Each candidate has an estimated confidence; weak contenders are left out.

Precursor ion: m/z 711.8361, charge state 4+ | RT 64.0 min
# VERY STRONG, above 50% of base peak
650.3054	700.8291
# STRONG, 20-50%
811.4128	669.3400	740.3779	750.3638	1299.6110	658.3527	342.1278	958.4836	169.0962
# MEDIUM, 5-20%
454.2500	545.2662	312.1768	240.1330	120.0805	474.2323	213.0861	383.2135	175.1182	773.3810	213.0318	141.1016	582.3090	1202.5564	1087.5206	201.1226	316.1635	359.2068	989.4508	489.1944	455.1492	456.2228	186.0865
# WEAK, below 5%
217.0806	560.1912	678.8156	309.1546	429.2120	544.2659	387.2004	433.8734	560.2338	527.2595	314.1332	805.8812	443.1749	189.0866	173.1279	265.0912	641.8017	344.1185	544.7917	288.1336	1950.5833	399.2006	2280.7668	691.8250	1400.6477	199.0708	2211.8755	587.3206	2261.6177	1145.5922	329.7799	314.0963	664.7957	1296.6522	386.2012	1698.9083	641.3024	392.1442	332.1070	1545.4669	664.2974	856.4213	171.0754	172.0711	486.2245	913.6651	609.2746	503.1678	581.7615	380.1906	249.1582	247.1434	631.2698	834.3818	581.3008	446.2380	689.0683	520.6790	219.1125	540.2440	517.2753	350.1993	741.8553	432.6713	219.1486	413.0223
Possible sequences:
  APAFSAIDTDGNGQVTPDEFAASQAAHR, probability 0.99
PTMs: none
Formula: C121H182N36O44
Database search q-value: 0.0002
Observed mass: 2843.315 Da
Fragment ions:
imm F	120.0805
a2	141.1016
b2	169.0962
GN internal	172.0711
VT-CO internal	173.1279
y1	175.1182
GQ internal	186.0865
DT-CO internal	189.0866
DT-H2O internal	199.0708
VT internal	201.1226
PD internal	213.0861
DT internal	217.0806
y4-NH3 2+	219.1125
b3	240.1330
y2	312.1768
DTD-H2O internal	314.0963
TPD internal	314.1332
PAF internal	316.1635
DTD internal	332.1070
PDE internal	342.1278
DGNG internal	344.1185
a4	359.2068
y3	383.2135
GQVT internal	386.2012
b4	387.2004
DEF internal	392.1442
y12 3+	433.8734
TPDE internal	443.1749
a5	446.2380
y4	454.2500
b5-H2O	456.2228
b5	474.2323
PDEF internal	489.1944
a6	517.2753
b6-H2O	527.2595
y10 2+	544.2659
b6	545.2662
PDEFA internal	560.2338
y5	582.3090
PAFSAI internal	587.3206
PDEFAA internal	631.2698
y12-H2O 2+	641.3024
y12-H2O 2+ isotope	641.8017
y12 2+	650.3054
b7	658.3527
y6	669.3400
y13-H2O 2+	691.8250
y13 2+	700.8291
y7	740.3779
y14-NH3 2+	741.8553
y14 2+	750.3638
b8	773.3810
y15-NH3 2+	805.8812
y8	811.4128
y16-NH3 2+	834.3818
b9-H2O	856.4213
y9	958.4836
b10	989.4508
y10	1087.5206
y11	1202.5564
y12	1299.6110
y13	1400.6477

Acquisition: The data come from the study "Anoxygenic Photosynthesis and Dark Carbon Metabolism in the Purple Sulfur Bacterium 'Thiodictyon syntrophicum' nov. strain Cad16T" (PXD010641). Taxonomy: Candidatus Thiodictyon syntrophicum str. Cad16. Cell pellets lysed in sodium deoxycholate, sonicated, digested with iST kit; nanoLC C18 column, Q Exactive DDA, label-free quantification with MaxQuant. Sample details: strain: Cad16T; genome: GCA_002813775.1; material: cells from in situ dialysis bag culture; medium: autotrophic Pfennig's medium II; setting: Lake Cadagno chemocline, in situ. For digestion, trypsin was used. Instrument used: Q Exactive. Fragmentation used: HCD.